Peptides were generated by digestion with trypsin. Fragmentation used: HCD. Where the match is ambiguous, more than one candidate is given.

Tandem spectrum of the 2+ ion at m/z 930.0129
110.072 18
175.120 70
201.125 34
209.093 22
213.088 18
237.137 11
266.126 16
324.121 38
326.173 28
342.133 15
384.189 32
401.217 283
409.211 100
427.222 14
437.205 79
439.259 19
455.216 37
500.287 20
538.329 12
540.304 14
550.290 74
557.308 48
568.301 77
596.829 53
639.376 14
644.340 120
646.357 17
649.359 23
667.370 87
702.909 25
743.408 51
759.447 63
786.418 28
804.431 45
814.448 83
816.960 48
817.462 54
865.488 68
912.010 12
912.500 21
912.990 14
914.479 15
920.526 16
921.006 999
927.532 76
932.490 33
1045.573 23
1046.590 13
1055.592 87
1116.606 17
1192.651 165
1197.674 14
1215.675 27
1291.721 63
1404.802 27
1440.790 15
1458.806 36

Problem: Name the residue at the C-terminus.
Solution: R (arginine).

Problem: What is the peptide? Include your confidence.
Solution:
* EPDILVHQLAVSGVPQ[+0.9840]R (0.99)

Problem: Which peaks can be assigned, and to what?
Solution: 921.006 -> parent-H2O 2+, 401.217 -> y(3), 1192.651 -> y(11), 644.340 -> y(6), 1055.592 -> y(10), 667.370 -> b(6), 814.448 -> y(8), 437.205 -> b(4)-H2O, 568.301 -> b(5), 927.532 -> y(9), 550.290 -> b(5)-H2O, 175.120 -> y(1), 865.488 -> y(16) 2+, 759.447 -> y(14) 2+, 1291.721 -> y(12), 817.462 -> y(15) 2+ iso1, 596.829 -> y(11) 2+, 743.408 -> y(7), 816.960 -> y(15) 2+, 557.308 -> y(5), 804.431 -> b(7), 324.121 -> b(3)-H2O, 455.216 -> b(4), 1458.806 -> b(14), 932.490 -> b(8), 384.189 -> y(3)-NH3, 326.173 -> PDI internal, 786.418 -> b(7)-H2O, 1215.675 -> b(11), 1404.802 -> y(13), 702.909 -> y(13) 2+, 1045.573 -> b(9), 649.359 -> b(6)-H2O, 209.093 -> b(2)-H2O, 500.287 -> y(4), 439.259 -> PDIL internal, 110.072 -> imm(H), 213.088 -> PD internal, 646.357 -> y(12) 2+, 1116.606 -> b(10), 266.126 -> HQ internal, 914.479 -> b(8)-H2O, 342.133 -> b(3), 1440.790 -> b(14)-H2O, 540.304 -> a(5), 1197.674 -> b(11)-H2O, 427.222 -> a(4), 639.376 -> a(6), 538.329 -> PDILV internal, 237.137 -> VH internal

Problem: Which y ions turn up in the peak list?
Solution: y1, y3, y4, y5, y6, y7, y8, y9, y10, y11, y12, y13, y14, y15 and y16.